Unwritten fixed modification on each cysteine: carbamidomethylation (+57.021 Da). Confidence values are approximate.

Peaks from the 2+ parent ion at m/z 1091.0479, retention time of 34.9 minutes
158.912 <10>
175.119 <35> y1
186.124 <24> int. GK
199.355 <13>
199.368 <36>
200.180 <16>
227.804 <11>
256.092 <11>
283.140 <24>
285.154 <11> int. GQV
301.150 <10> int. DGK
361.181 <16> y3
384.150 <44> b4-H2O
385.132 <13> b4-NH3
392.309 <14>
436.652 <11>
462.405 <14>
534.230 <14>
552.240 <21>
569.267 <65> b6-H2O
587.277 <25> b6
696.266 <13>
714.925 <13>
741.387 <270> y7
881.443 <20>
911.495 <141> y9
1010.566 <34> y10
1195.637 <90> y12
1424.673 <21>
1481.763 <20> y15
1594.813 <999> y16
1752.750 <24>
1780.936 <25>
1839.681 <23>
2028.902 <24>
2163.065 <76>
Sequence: QGTDGKP[Oxidation]GTQGQVGLP[Oxidation]GPIGER (unlikely, 35%)
Measured neutral mass: 2180.081 Da

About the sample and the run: The sample was taken from Schistosoma mansoni. Recorded for this sample: material: esophageal fragment of adult worm; time: adult, 45 days after mouse infection. The digesting enzyme was trypsin. The mass spectrometer was Q Exactive HF.